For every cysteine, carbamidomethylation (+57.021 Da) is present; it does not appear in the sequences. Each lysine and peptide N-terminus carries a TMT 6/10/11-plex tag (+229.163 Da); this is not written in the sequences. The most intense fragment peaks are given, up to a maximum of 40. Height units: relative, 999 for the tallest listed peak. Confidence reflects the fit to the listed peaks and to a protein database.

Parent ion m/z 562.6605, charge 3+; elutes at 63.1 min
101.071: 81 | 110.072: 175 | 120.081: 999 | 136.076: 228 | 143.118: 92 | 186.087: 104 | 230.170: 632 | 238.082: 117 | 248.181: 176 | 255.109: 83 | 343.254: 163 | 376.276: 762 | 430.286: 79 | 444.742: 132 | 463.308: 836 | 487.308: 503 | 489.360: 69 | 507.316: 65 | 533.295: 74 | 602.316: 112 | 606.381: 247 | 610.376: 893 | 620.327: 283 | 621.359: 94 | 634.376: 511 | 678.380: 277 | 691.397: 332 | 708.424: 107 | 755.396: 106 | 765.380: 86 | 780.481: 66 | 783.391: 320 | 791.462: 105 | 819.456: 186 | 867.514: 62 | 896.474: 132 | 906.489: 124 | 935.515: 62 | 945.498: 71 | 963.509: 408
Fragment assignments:
| m/z | ion |
|---|---|
| 376.276 | y1 |
| 463.308 | y2 |
| 610.376 | y3 |
| 780.481 | y5 |
| 867.514 | y6 |
| 343.254 | b1 |
| 430.286 | b2 |
| 487.308 | b3 |
| 634.376 | b4 |
| 691.397 | b5 |
| 819.456 | b6 |
| 906.489 | b7 |
| 963.509 | b8 |
| 620.327 | y10-NH3^2 |
| 945.498 | b8-H2O |
| 606.381 | a4 |
| 791.462 | a6 |
| 935.515 | a8 |
| 186.087 | int. GQ |
| 101.071 | Imm-Q |
| 120.081 | Imm-F |
| 230.170 | tag ion |
Plausible peptides:
1. LSGFGQSGIFSK	99%
PTMs: only the fixed ones
Elemental formula: C72[13C]8H126N16[15N]2O21
Calculated monoisotopic mass: 1684.9554 Da
Bonds covered: 11 of 11
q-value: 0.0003
Protein: Alpha-methylacyl-CoA racemase (Amacr, O09174)

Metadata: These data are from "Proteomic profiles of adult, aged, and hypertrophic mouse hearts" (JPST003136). The sample was obtained from Mus musculus. Experimental condition: strain: C57BL/6J; material: heart left ventricle. Proteins were digested with trypsin. For these measurements the instrument was Q Exactive and fragmentation was done by HCD.